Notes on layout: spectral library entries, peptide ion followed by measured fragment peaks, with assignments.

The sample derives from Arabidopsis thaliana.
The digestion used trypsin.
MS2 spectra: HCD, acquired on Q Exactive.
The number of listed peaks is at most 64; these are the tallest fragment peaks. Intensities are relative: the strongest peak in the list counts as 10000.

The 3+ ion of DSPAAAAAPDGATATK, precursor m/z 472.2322
<peaks>
129.102 ... 2615 (y1-18)
130.049 ... 1246
130.087 ... 630 (y1-17)
136.076 ... 869
141.102 ... 1938 (internal PA-28)
143.081 ... 563 (internal AA)
147.113 ... 1299 (y1)
169.097 ... 2374 (internal PA)
173.129 ... 1007
175.071 ... 3549 (a2)
175.118 ... 3011
185.092 ... 1585 (internal SP)
186.123 ... 606
201.123 ... 559
203.066 ... 1837 (b2)
207.113 ... 1436
213.086 ... 1975 (internal PD)
214.119 ... 859 (internal AAA)
229.117 ... 635
238.156 ... 614
240.134 ... 2993 (internal PAA)
248.161 ... 1114 (y2)
257.160 ... 593
270.107 ... 760 (internal PDG)
283.176 ... 823
285.156 ... 612 (internal AAAA)
311.171 ... 2725 (internal PAAA)
319.198 ... 967 (y3)
341.144 ... 606 (internal APDG)
353.144 ... 828 (b4-18)
354.215 ... 908
371.692 ... 1643 (y8-18^2+)
380.194 ... 617
380.695 ... 10000 (y8^2+)
382.208 ... 3242 (internal PAAAA)
420.244 ... 1319 (y4)
424.183 ... 985 (b5-18)
425.250 ... 647
442.194 ... 1164 (b5)
442.275 ... 639
451.229 ... 815
453.247 ... 1621 (internal PAAAAA)
455.260 ... 1469
463.253 ... 1148
468.212 ... 574
479.224 ... 607
495.220 ... 2171 (b6-18)
513.230 ... 2983 (b6)
539.251 ... 835
545.295 ... 913
548.303 ... 4853 (y6)
566.258 ... 1384 (b7-18)
584.265 ... 1898 (b7)
596.262 ... 639
645.317 ... 785 (y7-18)
663.329 ... 6560 (y7)
705.439 ... 1438
706.430 ... 755
708.324 ... 765
742.372 ... 1003 (y8-18)
743.842 ... 1356
760.383 ... 6900 (y8)
831.417 ... 972 (y9)
902.445 ... 560
</peaks>
Reliability: 99%

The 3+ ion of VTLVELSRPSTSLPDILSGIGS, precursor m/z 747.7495
<peaks>
120.081 ... 6001
129.102 ... 1346
136.075 ... 3508
143.118 ... 3391 (internal GI-28)
145.060 ... 4749 (y2-18)
159.092 ... 3293
163.071 ... 4185 (y2)
171.113 ... 2935 (internal GI)
173.128 ... 3689 (a2)
175.119 ... 1520
183.112 ... 3110 (b2-18)
185.165 ... 2622 (internal LV-28)
201.123 ... 6060 (b2)
213.086 ... 8179 (internal PD)
213.160 ... 1615 (internal LV)
215.140 ... 2008 (internal TL)
227.103 ... 1422
228.134 ... 1344 (internal GIG)
240.134 ... 1581
258.145 ... 2849 (y3-18)
296.197 ... 8604 (b3-18)
298.177 ... 3665 (internal SLP)
314.207 ... 2935 (b3)
315.166 ... 2502 (y4-18)
326.170 ... 7363 (internal LPD)
385.281 ... 1995 (a4)
413.276 ... 2542 (b4)
420.209 ... 1337 (y5)
439.253 ... 2108 (internal LPDI)
452.214 ... 1370
508.275 ... 1571
526.286 ... 1440 (internal PDILS)
583.305 ... 1755 (internal PSTSLP)
626.295 ... 4321
626.844 ... 2152 (b12-18^2+)
635.850 ... 1342 (b12^2+)
655.397 ... 1353 (b6)
683.391 ... 3315 (b13-18^2+)
692.405 ... 1859
696.386 ... 1356
698.333 ... 1588
698.410 ... 1923
741.414 ... 1422
755.408 ... 1339
798.436 ... 1957 (b15^2+)
811.430 ... 1439
840.431 ... 1592
846.461 ... 1381 (b16-17^2+)
854.969 ... 1548 (b16^2+)
855.479 ... 1819
856.443 ... 1573
858.454 ... 1422 (y9)
878.436 ... 1721
898.534 ... 8540 (b8)
906.464 ... 1920 (y18-17^2+)
941.467 ... 1813
971.511 ... 2489
1054.551 ... 1532
1070.577 ... 1635
1077.498 ... 1562
1183.643 ... 3235
1270.702 ... 1840 (b12)
1383.781 ... 10000 (b13)
1595.864 ... 1765 (b15)
</peaks>
Reliability: 99%

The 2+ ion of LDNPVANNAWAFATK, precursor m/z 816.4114
<peaks>
120.081 ... 4905 (immonium F)
129.102 ... 3803 (y1-18)
130.065 ... 1207
130.086 ... 1065 (y1-17)
136.075 ... 3424
141.066 ... 1600
143.117 ... 1086
144.080 ... 1641
147.112 ... 2059 (y1)
157.134 ... 1619
159.091 ... 2205 (immonium W)
169.060 ... 1640
169.133 ... 4159 (internal PV-28)
175.119 ... 1766
183.149 ... 1456
185.164 ... 2323
186.087 ... 6352 (internal AN)
197.128 ... 2514 (internal PV)
200.139 ... 1616
201.122 ... 4301 (a2)
203.139 ... 2417
211.143 ... 1569
213.159 ... 1476
228.133 ... 1834
229.117 ... 4316 (b2)
231.097 ... 1285
235.108 ... 1087
242.149 ... 1151
248.160 ... 1472 (y2)
299.171 ... 1462
311.169 ... 1472 (internal NPV)
319.197 ... 2892 (y3)
326.171 ... 7709
343.160 ... 2892 (b3)
355.070 ... 1454
440.213 ... 1513 (b4)
466.266 ... 2843 (y4)
472.249 ... 2282
473.239 ... 3099
522.258 ... 1344 (b5-17)
528.299 ... 1605
537.301 ... 3062 (y5)
645.336 ... 5882 (y12^2+)
685.325 ... 1096
701.384 ... 2077
723.380 ... 3031 (y6)
752.349 ... 1057
794.410 ... 2009 (y7)
908.444 ... 2312
909.426 ... 1868
922.439 ... 2732
996.437 ... 1483
1022.501 ... 4389 (y9)
1035.516 ... 1324
1076.515 ... 1155 (y10-17)
1093.541 ... 10000 (y10)
1102.558 ... 1195
1147.619 ... 1255
1192.597 ... 1607 (y11)
1196.606 ... 1184
1197.596 ... 1726
1289.659 ... 4087 (y12)
1290.646 ... 1987
1529.688 ... 1209
</peaks>
Reliability: 99%

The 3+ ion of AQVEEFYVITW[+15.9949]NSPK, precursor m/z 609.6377
<peaks>
120.081 ... 2932 (immonium F)
129.102 ... 1895 (y1-18)
136.076 ... 10000 (immonium Y)
145.097 ... 1252
147.112 ... 1077 (y1)
166.049 ... 947
173.092 ... 2102
173.128 ... 825
175.118 ... 712
183.076 ... 2632 (b2-17)
185.165 ... 1123
187.143 ... 1208 (internal IT-28)
200.103 ... 5283 (b2)
201.123 ... 1467 (internal VE-28)
215.139 ... 2131 (internal IT)
226.155 ... 1245 (y2-18)
229.118 ... 1913 (internal VE)
235.144 ... 772
244.165 ... 3806 (y2)
259.093 ... 939 (internal EE)
299.134 ... 931 (internal NSP)
299.171 ... 1146 (b3)
311.138 ... 742 (internal FY)
315.155 ... 2175 (y5-18^2+)
331.197 ... 2426 (y3)
355.069 ... 1987
358.162 ... 1547 (internal VEE)
386.144 ... 1449
398.203 ... 1104
406.161 ... 1246 (internal EEF)
410.206 ... 1071 (b4-18)
428.214 ... 1650 (b4)
445.239 ... 2166 (y4)
447.253 ... 816
505.218 ... 926
507.268 ... 1036
539.250 ... 841 (b5-18)
557.258 ... 1165 (b5)
601.307 ... 736
612.280 ... 934
629.303 ... 7700 (y5-18)
634.313 ... 767
647.315 ... 2047 (y5)
654.304 ... 774
668.287 ... 1302
685.330 ... 1167
686.325 ... 1375
692.404 ... 1428
704.323 ... 2827 (b6)
712.339 ... 744
730.350 ... 1124 (y6-18)
731.343 ... 826
748.361 ... 9531 (y6)
768.356 ... 1175
805.482 ... 3235
832.359 ... 909
843.429 ... 989 (y7-18)
861.445 ... 7466 (y7)
867.387 ... 2676 (b7)
869.411 ... 1328
904.537 ... 872
933.418 ... 1486
960.511 ... 2163 (y8)
966.445 ... 1057
</peaks>
Reliability: 90%